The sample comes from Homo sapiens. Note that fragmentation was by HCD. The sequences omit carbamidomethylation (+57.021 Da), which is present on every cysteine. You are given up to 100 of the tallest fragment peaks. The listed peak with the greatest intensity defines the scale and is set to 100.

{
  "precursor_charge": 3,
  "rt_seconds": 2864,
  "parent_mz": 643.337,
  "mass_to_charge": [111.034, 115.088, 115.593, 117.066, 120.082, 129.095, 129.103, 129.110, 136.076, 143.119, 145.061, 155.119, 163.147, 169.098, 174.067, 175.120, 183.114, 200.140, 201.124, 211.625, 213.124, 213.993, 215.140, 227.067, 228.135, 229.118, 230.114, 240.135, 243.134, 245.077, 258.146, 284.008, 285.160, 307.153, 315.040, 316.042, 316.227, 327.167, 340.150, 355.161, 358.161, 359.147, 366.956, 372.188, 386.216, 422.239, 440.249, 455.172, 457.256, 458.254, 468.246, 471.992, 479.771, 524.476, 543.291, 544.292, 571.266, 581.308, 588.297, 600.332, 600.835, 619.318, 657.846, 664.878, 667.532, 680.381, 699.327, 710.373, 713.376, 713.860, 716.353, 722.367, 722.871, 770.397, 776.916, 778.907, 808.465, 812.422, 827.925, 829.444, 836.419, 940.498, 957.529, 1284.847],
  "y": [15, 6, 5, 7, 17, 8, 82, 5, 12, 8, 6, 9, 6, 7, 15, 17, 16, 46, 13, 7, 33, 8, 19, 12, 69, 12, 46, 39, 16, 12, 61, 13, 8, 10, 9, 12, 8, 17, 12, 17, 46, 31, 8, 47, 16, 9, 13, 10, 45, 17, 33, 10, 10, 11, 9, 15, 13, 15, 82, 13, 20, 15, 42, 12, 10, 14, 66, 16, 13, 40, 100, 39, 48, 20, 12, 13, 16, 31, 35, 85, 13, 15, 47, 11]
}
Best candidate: SGLNIEDLEKLQMARPN
Confidence: 99%
Formula: C81H138N24O28S
Monoisotopic mass: 1926.9833 Da
Matched intensity: 64%
Bonds covered: 13 of 16
Species: Homo sapiens
Measured neutral mass: 1926.989 Da
Peak annotations: a2+ 117.066; b2+ 145.061; internal LN-CO 200.140; internal DL-CO 201.124; internal IE-CO 215.140; internal ED-H2O 227.067; internal LN 228.135; internal DL 229.118; y2+ 230.114; b3-H2O+ 240.135; internal IE 243.134; internal ED 245.077; b3+ 258.146; internal IED-H2O 340.150; b4-NH3+ 355.161; internal IED 358.161; b4+ 372.188; y3+ 386.216; y4+ 457.256; b5-NH3+ 468.246; y5-NH3+ 571.266; y5+ 588.297; y10++ 600.332; y11++ 657.846; y6-NH3+ 699.327; y12-NH3++ 713.860; y6+ 716.353; y12++ 722.367; y12++ isotope 722.871; y13-NH3++ 770.397; y13++ 778.907; y7-NH3+ 812.422; y7+ 829.444; y8-NH3+ 940.498; y8+ 957.529